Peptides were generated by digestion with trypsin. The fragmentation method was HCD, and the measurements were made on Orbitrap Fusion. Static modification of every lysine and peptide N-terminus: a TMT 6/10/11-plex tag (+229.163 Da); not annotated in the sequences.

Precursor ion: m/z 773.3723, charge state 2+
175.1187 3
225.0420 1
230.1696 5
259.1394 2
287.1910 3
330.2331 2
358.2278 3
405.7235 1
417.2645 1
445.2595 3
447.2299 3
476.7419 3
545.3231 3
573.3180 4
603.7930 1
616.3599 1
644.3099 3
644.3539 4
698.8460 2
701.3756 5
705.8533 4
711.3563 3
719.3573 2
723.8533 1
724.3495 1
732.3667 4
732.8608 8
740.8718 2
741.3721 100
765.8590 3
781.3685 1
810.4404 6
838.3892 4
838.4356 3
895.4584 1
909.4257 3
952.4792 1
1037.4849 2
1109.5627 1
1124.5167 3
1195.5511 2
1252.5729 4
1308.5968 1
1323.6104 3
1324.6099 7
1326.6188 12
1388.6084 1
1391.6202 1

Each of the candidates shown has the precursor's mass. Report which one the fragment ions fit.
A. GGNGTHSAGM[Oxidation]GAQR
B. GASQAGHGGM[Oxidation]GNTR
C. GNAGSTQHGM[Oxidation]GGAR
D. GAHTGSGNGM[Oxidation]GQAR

Candidate B. In terms of matched b and y ions, the counts are 2 for A, 12 for B, 2 for C and 3 for D.

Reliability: firm, 99%
Ions assigned:
175.1187  y1
230.1696  tag ion
259.1394  y2-NH3
287.1910  b1
330.2331  a2
358.2278  b2
417.2645  a3
445.2595  b3
447.2299  y4
476.7419  b9^2+
545.3231  a4
573.3180  b4
616.3599  a5
644.3099  y7-CH4SO
644.3539  b5
701.3756  b6
741.3721  precursor-CH4SO^2+
781.3685  y8-CH4SO
810.4404  a7
838.3892  y9-CH4SO
838.4356  b7
895.4584  b8
909.4257  y10-CH4SO
952.4792  b9
1037.4849  y11-CH4SO
1124.5167  y12-CH4SO
1195.5511  y13-CH4SO
1252.5729  b12-H2O